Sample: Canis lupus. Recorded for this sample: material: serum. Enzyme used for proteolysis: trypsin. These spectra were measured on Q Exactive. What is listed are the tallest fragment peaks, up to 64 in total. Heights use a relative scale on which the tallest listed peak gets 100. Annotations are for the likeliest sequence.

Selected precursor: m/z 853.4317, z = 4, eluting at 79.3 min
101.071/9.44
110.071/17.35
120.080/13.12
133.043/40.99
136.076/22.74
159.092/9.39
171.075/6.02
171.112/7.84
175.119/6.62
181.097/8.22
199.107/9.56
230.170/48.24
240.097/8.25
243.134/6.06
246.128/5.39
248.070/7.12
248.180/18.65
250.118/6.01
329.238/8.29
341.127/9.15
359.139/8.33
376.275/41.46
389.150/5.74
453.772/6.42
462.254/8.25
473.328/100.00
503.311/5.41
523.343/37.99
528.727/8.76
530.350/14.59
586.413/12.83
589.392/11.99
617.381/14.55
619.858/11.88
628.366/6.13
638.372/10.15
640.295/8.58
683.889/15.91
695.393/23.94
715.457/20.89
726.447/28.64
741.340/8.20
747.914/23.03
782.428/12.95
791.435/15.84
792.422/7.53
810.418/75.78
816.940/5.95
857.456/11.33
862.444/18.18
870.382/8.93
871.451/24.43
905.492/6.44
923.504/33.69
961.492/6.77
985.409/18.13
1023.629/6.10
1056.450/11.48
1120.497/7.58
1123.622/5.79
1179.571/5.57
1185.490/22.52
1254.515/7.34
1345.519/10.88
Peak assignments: 376.275 -> y1 +K[TMT6plex] | 523.343 -> y2 +F | 638.372 -> y3 +D | 695.393 -> y4 +G | 810.418 -> y5 +N[Deamidated] | 923.504 -> y6 +L | 462.254 -> y6²⁺ | 1123.622 -> y8 +SL | 329.238 -> b1 +[TMT6plex]-V | 589.392 -> b3 +LF | 726.447 -> b4 +H | 1023.629 -> b7 +PTV | 619.858 -> b9²⁺ +SQ | 683.889 -> b10²⁺ +Q | 747.914 -> b11²⁺ +Q | 791.435 -> b12²⁺ +S | 871.451 -> b13²⁺ +C[Carbamidomethyl] | 905.492 -> y6-H2O | 453.772 -> b6-H2O²⁺ | 503.311 -> b7-H2O²⁺ | 782.428 -> b12-H2O²⁺ | 862.444 -> b13-H2O²⁺ | 961.492 -> b15-H2O²⁺ | 1179.571 -> b19-NH3²⁺ | 171.112 -> internal PT-CO | 181.097 -> internal PT-H2O | 199.107 -> internal PT | 248.070 -> internal SC[Carbamidomethyl] | 341.127 -> internal C[Carbamidomethyl]PT-H2O | 359.139 -> internal C[Carbamidomethyl]PT | 101.071 -> Q immonium | 110.071 -> H immonium | 120.080 -> F immonium | 133.043 -> C(cam) immonium | 230.170 -> cleaved tag
Matches:
1) [TMT6plex]-VLFHPTVSQQQSC[Carbamidomethyl]PTC[Carbamidomethyl]STSLLN[Deamidated]GDFK[TMT6plex] (prob. 0.99)
Modified residues: a TMT 6/10/11-plex tag on the N-terminus, carbamidomethylation on C13, carbamidomethylation on C16, deamidation on N22 and a TMT 6/10/11-plex tag on K26
Intensity explained: 61%
Backbone bonds with an ion: 16 of 25
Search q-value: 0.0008
From protein: Inter-alpha-trypsin inhibitor heavy chain H1 (ITIH1, A0A8I3Q1V1)
Location: 231-256
Protein's organism: Canis lupus